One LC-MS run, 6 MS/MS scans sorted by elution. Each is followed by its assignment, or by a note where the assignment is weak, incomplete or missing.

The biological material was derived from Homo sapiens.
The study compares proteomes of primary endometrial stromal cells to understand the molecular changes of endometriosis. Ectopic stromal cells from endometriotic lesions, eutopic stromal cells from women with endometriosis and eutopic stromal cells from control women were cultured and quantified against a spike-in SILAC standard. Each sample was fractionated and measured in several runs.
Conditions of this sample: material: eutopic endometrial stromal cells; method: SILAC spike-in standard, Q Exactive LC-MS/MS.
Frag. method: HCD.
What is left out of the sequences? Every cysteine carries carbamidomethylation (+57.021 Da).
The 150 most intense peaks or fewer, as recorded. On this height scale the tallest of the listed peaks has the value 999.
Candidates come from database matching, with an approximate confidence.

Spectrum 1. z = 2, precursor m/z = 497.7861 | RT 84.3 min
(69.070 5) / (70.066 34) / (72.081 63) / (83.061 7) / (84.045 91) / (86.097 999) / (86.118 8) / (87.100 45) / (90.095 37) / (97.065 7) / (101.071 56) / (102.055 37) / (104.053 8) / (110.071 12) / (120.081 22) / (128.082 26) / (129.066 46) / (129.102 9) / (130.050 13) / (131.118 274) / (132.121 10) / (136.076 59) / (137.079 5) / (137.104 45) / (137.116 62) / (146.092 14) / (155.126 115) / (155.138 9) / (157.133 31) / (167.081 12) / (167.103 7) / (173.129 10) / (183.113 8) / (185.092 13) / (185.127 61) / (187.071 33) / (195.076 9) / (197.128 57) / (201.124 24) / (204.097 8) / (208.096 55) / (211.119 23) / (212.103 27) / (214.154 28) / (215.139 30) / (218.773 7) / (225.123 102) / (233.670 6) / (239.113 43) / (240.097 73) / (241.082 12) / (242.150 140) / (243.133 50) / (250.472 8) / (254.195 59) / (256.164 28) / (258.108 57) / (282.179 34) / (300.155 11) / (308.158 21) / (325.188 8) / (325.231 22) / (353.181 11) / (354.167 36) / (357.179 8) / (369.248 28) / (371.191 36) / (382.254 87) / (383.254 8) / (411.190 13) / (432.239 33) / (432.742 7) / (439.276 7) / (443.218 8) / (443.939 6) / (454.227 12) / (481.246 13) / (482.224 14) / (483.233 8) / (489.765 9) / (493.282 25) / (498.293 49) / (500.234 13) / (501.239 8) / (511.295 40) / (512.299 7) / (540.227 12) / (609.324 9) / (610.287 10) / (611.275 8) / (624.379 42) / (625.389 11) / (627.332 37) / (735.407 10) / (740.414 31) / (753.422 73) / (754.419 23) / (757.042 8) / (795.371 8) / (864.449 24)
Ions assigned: 511.295 is y4, 624.379 is y5, 753.422 is y6, 242.150 is b2, 371.191 is b3, 129.102 is y1-H2O, 735.407 is y6-H2O, 864.449 is y7-NH3, 432.239 is y7-H2O(2+), 225.123 is b2-NH3, 353.181 is b3-H2O, 354.167 is b3-NH3, 214.154 is a2, 215.139 is int. EL-CO, 240.097 is int. QE-H2O, 243.133 is int. EL, 258.108 is int. QE, 84.045 is immonium E-H2O, 86.097 is immonium L/I, 101.071 is immonium Q, 102.055 is immonium E, 110.071 is immonium H, 87.100 is immonium L/I iso1, 432.742 is y7-H2O(2+) iso1, 512.299 is y4 iso1, 754.419 is y6 iso1
First choice: LQELINHK
Est. probability: 60%

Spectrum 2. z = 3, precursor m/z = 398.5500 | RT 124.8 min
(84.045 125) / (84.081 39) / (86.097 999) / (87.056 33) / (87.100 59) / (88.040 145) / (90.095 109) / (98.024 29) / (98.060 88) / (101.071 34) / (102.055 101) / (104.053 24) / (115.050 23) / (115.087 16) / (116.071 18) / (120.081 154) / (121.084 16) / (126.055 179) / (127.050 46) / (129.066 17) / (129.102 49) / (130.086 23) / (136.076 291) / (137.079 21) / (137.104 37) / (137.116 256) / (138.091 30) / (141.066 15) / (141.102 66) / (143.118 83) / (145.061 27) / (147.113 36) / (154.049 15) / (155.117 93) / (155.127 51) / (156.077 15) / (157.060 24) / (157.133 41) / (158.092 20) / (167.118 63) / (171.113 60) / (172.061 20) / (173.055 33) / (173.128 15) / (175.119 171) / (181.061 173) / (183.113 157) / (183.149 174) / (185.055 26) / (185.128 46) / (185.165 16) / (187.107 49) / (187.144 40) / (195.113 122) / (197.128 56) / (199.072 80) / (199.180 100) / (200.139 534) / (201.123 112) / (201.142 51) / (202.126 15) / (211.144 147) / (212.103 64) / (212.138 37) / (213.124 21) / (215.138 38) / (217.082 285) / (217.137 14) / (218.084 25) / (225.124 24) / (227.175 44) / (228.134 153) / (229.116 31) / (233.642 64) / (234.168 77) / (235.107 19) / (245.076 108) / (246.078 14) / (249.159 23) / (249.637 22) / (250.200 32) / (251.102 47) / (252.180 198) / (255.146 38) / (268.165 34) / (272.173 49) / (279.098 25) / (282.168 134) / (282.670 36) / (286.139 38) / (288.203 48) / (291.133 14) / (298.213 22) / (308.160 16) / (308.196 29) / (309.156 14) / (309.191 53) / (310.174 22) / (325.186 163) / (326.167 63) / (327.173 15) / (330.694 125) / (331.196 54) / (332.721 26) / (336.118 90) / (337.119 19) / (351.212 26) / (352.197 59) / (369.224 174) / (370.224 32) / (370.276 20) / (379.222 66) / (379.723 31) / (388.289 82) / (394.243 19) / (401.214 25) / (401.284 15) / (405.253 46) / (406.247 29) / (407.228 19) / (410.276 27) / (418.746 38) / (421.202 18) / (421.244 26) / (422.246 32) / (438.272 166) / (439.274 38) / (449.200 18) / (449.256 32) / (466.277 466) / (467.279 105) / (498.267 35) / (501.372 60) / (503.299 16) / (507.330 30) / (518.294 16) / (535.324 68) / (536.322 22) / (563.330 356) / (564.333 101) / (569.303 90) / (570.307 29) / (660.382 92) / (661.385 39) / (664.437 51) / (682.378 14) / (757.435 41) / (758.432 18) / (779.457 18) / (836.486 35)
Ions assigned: 175.119 is y1, 272.173 is y2, 369.224 is y3, 466.277 is y4, 233.642 is y4(2+), 563.330 is y5, 282.168 is y5(2+), 660.382 is y6, 330.694 is y6(2+), 757.435 is y7, 379.222 is y7(2+), 158.092 is y1-NH3, 255.146 is y2-NH3, 351.212 is y3-H2O, 352.197 is y3-NH3, 449.256 is y4-NH3, 183.113 is a2, 84.045 is immonium E-H2O, 102.055 is immonium E, 282.670 is y5(2+) iso1, 331.196 is y6(2+) iso1, 370.224 is y3 iso1, 379.723 is y7(2+) iso1, 467.279 is y4 iso1, 564.333 is y5 iso1, 661.385 is y6 iso1, 758.432 is y7 iso1
First choice: [Acetyl]-APEPPPPPPPR
Est. probability: 99%
Molecular formula: C56H84N14O15
Mass error: +3.4 ppm
Intensity explained: 25%
Order taken from the database: A1-P4

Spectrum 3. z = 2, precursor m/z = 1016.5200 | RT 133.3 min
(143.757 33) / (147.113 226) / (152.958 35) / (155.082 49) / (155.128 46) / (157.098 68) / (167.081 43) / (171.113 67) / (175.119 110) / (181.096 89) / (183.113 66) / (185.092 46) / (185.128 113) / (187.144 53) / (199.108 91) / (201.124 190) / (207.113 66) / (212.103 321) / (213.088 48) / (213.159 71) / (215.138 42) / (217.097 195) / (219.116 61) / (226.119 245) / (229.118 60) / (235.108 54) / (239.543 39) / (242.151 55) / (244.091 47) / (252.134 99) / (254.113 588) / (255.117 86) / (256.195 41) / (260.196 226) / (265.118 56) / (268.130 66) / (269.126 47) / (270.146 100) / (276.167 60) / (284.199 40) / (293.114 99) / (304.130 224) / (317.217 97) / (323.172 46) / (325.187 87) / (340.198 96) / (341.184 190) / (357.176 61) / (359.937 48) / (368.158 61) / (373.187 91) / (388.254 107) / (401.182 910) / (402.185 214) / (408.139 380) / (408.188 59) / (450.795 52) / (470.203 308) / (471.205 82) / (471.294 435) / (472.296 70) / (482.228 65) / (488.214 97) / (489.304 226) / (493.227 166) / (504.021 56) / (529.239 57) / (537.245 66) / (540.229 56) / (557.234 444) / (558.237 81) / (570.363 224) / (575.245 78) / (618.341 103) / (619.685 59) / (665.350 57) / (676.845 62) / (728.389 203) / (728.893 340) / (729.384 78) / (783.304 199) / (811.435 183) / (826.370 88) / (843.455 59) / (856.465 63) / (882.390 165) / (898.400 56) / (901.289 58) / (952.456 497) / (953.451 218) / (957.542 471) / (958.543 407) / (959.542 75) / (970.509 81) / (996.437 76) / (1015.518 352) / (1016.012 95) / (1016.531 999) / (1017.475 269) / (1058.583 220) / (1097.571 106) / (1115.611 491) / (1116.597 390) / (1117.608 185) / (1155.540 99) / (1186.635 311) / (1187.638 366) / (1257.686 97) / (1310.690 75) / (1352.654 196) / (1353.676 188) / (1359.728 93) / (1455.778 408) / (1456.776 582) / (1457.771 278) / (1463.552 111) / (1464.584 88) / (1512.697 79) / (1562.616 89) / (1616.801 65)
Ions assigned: 147.113 is y1, 260.196 is y2, 317.217 is y3, 388.254 is y4, 489.304 is y5, 618.341 is y6, 957.542 is y9, 1058.583 is y10, 1115.611 is y11, 1186.635 is y12, 1257.686 is y13, 1455.778 is y15, 728.389 is y15(2+), 471.294 is y5-H2O, 843.455 is y8-NH3, 1155.540 is b12-NH3, 242.151 is int. AGL, 252.134 is int. PTA-H2O, 270.146 is int. PTA, 340.198 is int. PNK, 341.184 is int. PTAA, 357.176 is int. SPTA, 472.296 is y5-H2O iso1, 728.893 is y15(2+) iso1, 958.543 is y9 iso1, 959.542 is y9 iso2, 1187.638 is y12 iso1, 1456.776 is y15 iso1, 1457.771 is y15 iso2
First choice: [Acetyl]-NVFSSPTAAGTPNKETAGLK
Est. probability: 99%
Molecular formula: C88H142N24O31
Mass error: -0.9 ppm
Intensity explained: 34%
Protein: Caldesmon (CALD1, Q05682)
Order taken from the database: N1-S5, P6-T7, P12-K14

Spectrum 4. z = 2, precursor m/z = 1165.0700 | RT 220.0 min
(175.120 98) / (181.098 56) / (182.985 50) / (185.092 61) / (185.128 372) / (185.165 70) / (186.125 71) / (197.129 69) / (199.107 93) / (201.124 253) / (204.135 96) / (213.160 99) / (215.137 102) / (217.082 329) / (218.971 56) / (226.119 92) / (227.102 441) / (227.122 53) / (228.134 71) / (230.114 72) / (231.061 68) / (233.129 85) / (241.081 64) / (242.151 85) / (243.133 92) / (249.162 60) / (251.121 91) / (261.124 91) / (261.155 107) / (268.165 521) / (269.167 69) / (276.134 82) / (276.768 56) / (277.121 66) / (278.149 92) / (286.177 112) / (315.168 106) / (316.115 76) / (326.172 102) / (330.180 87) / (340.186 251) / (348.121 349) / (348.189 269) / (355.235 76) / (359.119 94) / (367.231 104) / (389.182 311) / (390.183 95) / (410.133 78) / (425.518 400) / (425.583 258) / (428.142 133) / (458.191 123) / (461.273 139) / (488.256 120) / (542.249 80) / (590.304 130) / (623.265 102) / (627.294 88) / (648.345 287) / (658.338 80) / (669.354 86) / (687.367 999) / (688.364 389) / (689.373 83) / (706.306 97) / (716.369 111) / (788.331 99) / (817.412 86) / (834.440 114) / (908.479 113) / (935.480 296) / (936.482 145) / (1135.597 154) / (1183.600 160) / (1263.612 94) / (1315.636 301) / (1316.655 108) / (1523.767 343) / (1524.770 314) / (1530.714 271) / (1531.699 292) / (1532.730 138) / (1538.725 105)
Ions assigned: 261.155 is y2, 348.189 is y3, 461.273 is y4, 590.304 is y5, 687.367 is y6, 834.440 is y7, 935.480 is y8, 1135.597 is y10, 1523.767 is y13, 213.160 is b2, 330.180 is y3-H2O, 669.354 is y6-H2O, 817.412 is y7-NH3, 185.165 is a2, 315.168 is int. LSN, 340.186 is int. PEL, 359.119 is int. DDQ, 389.182 is int. PYQ, 390.183 is int. PYQ iso1, 688.364 is y6 iso1, 689.373 is y6 iso2, 936.482 is y8 iso1, 1524.770 is y13 iso1
First choice: IVDDQSFPYQSITFPELSNK selected as M+1
Est. probability: 55%
Competing matches: IVDDQ[Deamidated]SFPYQSITFPELSNK 35%
Protein: Beta-hexosaminidase subunit beta (HEXB, P07686)

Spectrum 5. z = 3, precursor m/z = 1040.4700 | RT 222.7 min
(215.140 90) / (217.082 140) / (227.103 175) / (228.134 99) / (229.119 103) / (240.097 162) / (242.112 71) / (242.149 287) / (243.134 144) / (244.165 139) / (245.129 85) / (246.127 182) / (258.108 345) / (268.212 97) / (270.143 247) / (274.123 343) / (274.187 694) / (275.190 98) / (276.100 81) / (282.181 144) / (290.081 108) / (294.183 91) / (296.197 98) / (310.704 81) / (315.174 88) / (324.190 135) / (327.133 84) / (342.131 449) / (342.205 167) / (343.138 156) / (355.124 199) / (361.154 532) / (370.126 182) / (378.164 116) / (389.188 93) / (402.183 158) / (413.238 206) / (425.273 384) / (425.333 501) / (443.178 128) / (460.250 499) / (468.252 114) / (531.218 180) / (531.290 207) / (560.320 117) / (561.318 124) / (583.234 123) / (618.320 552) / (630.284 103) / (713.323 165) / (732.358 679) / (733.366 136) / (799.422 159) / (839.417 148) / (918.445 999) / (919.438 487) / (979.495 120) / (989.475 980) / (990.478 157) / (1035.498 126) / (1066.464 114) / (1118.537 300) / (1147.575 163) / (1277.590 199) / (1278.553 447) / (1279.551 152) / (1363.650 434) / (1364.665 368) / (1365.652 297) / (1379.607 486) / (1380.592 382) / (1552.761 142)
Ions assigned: 274.187 is y2, 460.250 is y4, 531.290 is y5, 618.320 is y6, 732.358 is y7, 918.445 is y8, 989.475 is y9, 1118.537 is y10, 1278.553 is y11, 1379.607 is y12, 361.154 is b3, 343.138 is b3-H2O, 713.323 is b6-H2O, 217.082 is int. DT, 227.103 is int. PE, 229.119 is int. EV, 240.097 is int. QE-H2O, 242.149 is int. IQ, 245.129 is int. FP, 246.127 is int. LC-CO, 258.108 is int. QE, 274.123 is int. LC, 290.081 is int. CE, 342.131 is int. PED, 402.183 is int. CIQ, 443.178 is int. PEDT, 275.190 is y2 iso1, 733.366 is y7 iso1, 990.478 is y9 iso1, 1279.551 is y11 iso1
First choice: SLCIQEVFPEDTGTYTCEAWNSAGEVR
Est. probability: 90%
Molecular formula: C133H199N35O48S2
Mass error: +7.5 ppm
Intensity explained: 57%
Protein: Myosin light chain kinase, smooth muscle (MYLK, Q15746)
Order taken from the database: S1-C3, I4-Y15, G24-E25, V26-R27

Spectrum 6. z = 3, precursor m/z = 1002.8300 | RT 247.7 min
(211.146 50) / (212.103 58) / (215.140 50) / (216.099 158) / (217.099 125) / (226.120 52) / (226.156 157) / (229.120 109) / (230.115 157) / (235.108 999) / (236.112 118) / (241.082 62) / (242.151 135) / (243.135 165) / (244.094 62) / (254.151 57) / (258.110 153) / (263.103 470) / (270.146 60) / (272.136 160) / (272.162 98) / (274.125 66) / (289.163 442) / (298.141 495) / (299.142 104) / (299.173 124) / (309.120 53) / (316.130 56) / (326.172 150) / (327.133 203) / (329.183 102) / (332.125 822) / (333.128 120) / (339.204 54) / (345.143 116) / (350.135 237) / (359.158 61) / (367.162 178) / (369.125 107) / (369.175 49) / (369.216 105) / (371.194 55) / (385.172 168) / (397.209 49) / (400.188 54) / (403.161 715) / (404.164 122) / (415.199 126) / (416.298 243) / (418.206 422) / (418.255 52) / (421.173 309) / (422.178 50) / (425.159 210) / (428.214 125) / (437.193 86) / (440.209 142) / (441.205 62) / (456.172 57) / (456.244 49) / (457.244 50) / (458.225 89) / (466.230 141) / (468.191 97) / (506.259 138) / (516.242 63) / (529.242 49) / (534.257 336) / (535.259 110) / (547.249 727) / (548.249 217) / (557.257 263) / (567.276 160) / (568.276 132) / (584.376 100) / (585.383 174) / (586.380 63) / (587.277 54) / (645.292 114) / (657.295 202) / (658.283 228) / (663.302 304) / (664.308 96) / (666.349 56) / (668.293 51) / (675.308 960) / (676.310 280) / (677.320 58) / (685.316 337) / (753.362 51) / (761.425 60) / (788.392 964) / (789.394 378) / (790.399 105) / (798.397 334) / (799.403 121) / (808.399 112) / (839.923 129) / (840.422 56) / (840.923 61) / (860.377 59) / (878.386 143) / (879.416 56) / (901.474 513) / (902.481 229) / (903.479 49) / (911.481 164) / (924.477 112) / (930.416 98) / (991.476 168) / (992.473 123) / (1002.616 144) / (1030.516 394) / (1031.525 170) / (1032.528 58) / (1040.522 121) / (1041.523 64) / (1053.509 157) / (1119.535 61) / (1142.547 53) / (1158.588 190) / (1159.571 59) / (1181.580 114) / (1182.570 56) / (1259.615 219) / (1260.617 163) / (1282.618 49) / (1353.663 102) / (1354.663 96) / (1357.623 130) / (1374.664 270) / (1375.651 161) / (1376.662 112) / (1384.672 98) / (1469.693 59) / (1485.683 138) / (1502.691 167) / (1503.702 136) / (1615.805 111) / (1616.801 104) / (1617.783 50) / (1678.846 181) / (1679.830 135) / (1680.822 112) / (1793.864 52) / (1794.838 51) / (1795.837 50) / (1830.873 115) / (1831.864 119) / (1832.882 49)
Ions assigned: 289.163 is y2, 418.206 is y3, 547.249 is y4, 274.125 is y4(2+), 675.308 is y5, 788.392 is y6, 901.474 is y7, 1030.516 is y8, 1158.588 is y9, 1259.615 is y10, 1374.664 is y11, 1502.691 is y12, 1615.805 is y13, 808.399 is y13(2+), 1830.873 is y15, 1053.509 is b18(2+), 272.136 is y2-NH3, 400.188 is y3-H2O, 529.242 is y4-H2O, 657.295 is y5-H2O, 658.283 is y5-NH3, 1357.623 is y11-NH3, 1485.683 is y12-NH3, 369.216 is b3-NH3, 254.151 is int. SAL-H2O, 272.162 is int. SAL, 327.133 is int. ESQ-H2O, 329.183 is int. SQL, 332.125 is int. DFS-H2O, 345.143 is int. ESQ, 350.135 is int. DFS, 359.158 is int. TQE, 371.194 is int. QEL, 421.173 is int. DFSA, 457.244 is int. SQLQ, 458.225 is int. LESQ, 333.128 is int. DFS-H2O iso1, 422.178 is int. DFSA iso1, 548.249 is y4 iso1, 676.310 is y5 iso1, 677.320 is y5 iso2, 789.394 is y6 iso1, 790.399 is y6 iso2, 902.481 is y7 iso1, 903.479 is y7 iso2, 1031.525 is y8 iso1, 1032.528 is y8 iso2, 1260.617 is y10 iso1, 1503.702 is y12 iso1, 1616.801 is y13 iso1, 1831.864 is y15 iso1, 1832.882 is y15 iso2
First choice: [Carbamyl]-KLTKDFSALESQLQDTQELLQEENR
Est. probability: 90%
Molecular formula: C127H208N36O48
Mass error: -8.6 ppm
Intensity explained: 46%
Protein: Myosin-9 (MYH9, P35579)
Order taken from the database: K1-E10, S11-Q12, N24-R25